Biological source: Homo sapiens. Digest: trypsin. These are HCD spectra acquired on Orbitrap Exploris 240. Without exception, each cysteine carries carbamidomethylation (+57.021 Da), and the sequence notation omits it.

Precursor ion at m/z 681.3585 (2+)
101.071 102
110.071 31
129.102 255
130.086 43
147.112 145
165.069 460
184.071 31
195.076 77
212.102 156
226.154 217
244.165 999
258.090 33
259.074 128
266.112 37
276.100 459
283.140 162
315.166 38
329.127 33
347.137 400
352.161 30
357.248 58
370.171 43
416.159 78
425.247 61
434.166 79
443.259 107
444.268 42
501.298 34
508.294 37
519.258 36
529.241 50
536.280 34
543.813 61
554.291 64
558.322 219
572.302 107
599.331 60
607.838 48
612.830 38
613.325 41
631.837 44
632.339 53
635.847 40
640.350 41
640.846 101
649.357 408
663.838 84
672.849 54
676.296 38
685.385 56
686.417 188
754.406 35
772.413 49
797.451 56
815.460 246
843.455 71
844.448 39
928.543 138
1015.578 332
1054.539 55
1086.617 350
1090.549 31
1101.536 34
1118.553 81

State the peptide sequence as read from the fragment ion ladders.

Since the precursor at m/z 681.3585 has charge 2+, its neutral mass is 1360.702 Da.

y series (read from the C-terminus; start 19.018, water plus a proton):
y1 147.112: +128.094 = K
y2 244.165: +97.053 = P
y3 357.248: +113.083 = L/I
y5 501.298: +144.050 = possibly G + S (order not shown)
y6 558.322: +57.024 = G
y7 686.417: +128.095 = K
y8 815.460: +129.043 = E
y9 928.543: +113.083 = L/I
y10 1015.578: +87.035 = S
y11 1086.617: +71.039 = A
MH+ - last y ion: 275.09 = possibly M(+15.99) + Q (order not shown)

b ions in order from the N-terminus, measured from a proton (1.007):
b2 276.100: +275.093 = possibly M(+15.99) + Q (order not shown)
b3 347.137: +71.037 = A
b4 434.166: +87.029 = S
b6 676.296: +242.130 = possibly E + L/I, or K + N (order not shown)
b ion 1118.553: +442.257 = a stretch of undetermined residues
Final b -> MH+ less water: 225.15 = possibly K + P (order not shown)

What the steps support is <gap 275.093>ASLEKG<gap 144.050>LPK; they leave the rest open. L stands for leucine or isoleucine, which have the same mass.

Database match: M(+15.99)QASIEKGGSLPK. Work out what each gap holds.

The gap of 275.093 is M(+15.99)Q, calculated 275.094.
The gap of 144.050 is GS, calculated 144.053.
The whole peptide comes to 1360.702 Da, against 1360.702 measured.

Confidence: 0.99
Fragment annotation: 101.071 (Q immonium) | 129.102 (y1-H2O) | 130.086 (y1-NH3) | 147.112 (y1) | 212.102 (b2-CH4SO) | 226.154 (y2-H2O) | 244.165 (y2) | 258.090 (b2-H2O) | 259.074 (b2-NH3) | 276.100 (b2) | 283.140 (b3-CH4SO) | 315.166 (EKG internal) | 329.127 (b3-H2O) | 347.137 (b3) | 357.248 (y3) | 370.171 (b4-CH4SO) | 416.159 (b4-H2O) | 434.166 (b4) | 501.298 (y5) | 508.294 (y10^2) | 529.241 (b5-H2O) | 543.813 (y11^2) | 558.322 (y6) | 599.331 (y12-NH3^2) | 607.838 (y12^2) | 649.357 (precursor-CH4SO^2) | 672.849 (precursor-NH3^2) | 676.296 (b6) | 686.417 (y7) | 797.451 (y8-H2O) | 815.460 (y8) | 928.543 (y9) | 1015.578 (y10) | 1086.617 (y11) | 1090.549 (a11) | 1118.553 (b11)